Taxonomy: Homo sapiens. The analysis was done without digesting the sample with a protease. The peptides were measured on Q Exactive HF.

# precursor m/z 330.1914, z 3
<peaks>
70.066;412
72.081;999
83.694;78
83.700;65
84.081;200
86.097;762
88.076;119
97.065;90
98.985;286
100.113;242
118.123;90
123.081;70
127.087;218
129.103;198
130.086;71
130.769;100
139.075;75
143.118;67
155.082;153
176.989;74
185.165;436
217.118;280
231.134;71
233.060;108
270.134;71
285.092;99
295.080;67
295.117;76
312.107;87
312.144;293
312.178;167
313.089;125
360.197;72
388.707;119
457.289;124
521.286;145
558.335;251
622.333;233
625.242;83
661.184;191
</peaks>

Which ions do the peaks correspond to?
521.286 [y4], 622.333 [y5 +T], 360.197 [y6++ +P], 388.707 [y7++ +G], 129.103 [y1-H2O], 130.086 [y1-NH3], 217.118 [y3-NH3++], 457.289 [y4-CH4SO], 558.335 [y5-CH4SO], 185.165 [a2], 127.087 [internal GP-CO], 155.082 [internal GP], 70.066 [Imm-P], 72.081 [Imm-V], 84.081 [Imm-K-NH3], 86.097 [Imm-L/I]

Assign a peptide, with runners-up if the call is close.
VLGPTAM(ox)RK
Posterior probability: 99%